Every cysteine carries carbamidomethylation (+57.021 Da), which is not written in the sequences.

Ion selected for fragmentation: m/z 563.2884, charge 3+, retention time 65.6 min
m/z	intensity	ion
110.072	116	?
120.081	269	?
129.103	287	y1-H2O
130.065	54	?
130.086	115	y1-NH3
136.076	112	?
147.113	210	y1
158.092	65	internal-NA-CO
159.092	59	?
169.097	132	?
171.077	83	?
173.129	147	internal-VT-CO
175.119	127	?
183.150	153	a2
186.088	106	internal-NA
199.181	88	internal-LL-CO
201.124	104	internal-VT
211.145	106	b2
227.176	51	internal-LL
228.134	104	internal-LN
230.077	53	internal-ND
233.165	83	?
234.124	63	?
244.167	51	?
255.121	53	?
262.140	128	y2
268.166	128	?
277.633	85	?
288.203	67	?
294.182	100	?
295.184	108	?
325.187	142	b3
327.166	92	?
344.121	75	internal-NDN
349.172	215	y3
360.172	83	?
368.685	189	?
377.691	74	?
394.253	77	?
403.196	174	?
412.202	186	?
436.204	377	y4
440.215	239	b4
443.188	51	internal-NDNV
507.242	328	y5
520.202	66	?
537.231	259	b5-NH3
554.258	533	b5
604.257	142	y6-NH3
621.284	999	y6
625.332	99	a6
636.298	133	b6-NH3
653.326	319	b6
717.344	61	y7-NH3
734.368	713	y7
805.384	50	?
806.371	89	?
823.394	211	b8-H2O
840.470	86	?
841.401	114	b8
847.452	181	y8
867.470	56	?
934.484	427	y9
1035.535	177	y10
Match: PLNDNVTSLLNASSDK [firm]
Modifications: none
Molecular formula: C70H118N20O28
Calculated monoisotopic mass: 1686.8424 Da
Measured neutral mass: 1686.843 Da

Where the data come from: The origin of the sample is Homo sapiens. These are HCD spectra.